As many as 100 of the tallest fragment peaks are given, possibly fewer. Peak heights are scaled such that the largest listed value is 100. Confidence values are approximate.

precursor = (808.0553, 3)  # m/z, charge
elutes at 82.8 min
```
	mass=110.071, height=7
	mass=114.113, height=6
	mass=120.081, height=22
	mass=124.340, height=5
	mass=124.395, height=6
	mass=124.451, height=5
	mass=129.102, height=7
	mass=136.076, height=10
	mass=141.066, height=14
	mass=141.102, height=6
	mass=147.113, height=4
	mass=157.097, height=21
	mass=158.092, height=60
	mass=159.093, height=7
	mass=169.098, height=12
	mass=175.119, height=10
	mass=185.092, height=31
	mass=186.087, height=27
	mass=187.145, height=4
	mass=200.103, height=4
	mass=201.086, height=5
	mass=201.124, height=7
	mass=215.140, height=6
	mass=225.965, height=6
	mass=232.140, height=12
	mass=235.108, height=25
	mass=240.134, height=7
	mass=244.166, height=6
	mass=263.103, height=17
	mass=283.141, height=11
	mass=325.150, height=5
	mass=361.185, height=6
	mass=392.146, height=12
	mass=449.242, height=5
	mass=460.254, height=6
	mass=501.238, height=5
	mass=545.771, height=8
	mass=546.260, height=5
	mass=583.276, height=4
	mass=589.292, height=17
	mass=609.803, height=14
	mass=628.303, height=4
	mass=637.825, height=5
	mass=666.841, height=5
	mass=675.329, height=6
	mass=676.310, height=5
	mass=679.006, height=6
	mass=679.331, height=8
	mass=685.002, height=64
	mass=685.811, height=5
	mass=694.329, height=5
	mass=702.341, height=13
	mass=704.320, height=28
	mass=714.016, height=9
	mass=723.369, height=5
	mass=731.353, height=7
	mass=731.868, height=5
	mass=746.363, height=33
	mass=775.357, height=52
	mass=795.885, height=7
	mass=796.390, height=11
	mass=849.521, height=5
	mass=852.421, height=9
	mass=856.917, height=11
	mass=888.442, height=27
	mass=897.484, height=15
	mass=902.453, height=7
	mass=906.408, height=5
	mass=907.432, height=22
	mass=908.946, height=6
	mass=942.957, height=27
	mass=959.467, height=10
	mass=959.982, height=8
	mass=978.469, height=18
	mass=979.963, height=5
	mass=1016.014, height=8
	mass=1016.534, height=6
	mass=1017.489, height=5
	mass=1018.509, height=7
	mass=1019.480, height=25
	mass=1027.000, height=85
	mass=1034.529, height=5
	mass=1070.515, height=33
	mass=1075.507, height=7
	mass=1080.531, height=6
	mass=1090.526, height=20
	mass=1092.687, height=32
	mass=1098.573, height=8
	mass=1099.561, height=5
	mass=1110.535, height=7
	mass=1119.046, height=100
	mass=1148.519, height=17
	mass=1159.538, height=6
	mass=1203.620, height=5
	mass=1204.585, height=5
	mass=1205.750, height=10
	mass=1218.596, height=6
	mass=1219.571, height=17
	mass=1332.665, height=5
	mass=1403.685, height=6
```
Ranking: no reliable match
Measured neutral mass: 2421.144 Da

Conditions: organism=Scophthalmus maximus. Recorded for this sample: material: liver lipid droplets; time: 48 hours post-injection; treatment: PBS injection (control). Digest: trypsin. How were the spectra acquired? On Q Exactive HF, using HCD.